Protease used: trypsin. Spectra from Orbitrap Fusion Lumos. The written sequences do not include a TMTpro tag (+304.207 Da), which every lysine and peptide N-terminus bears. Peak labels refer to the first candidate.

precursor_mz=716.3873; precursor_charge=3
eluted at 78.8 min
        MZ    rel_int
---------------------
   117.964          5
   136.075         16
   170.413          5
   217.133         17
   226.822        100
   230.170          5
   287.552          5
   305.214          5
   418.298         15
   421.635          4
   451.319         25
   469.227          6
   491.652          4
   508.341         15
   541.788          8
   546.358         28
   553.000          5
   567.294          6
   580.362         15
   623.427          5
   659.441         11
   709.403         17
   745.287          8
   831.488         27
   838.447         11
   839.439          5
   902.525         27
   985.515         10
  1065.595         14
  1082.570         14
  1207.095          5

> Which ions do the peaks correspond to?
y1 451.319 | y2 580.362 | y3 709.403 | y4 838.447 | y5 985.515 | y6 1082.570 | y6^2 541.788 | b1 418.298 | b2 546.358 | b3 659.441 | b5 831.488 | b6 902.525 | b7 1065.595 | imm(Y) 136.075 | tag ion 305.214

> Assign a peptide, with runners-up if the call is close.
IQIGN[+0.9840]AYPFEEEK (confidence 0.98)

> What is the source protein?
Cell shape-determining protein MreB (mreB, Q6MR84), residues 238 to 250.

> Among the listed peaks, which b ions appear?
b1, b2, b3, b5, b6 and b7.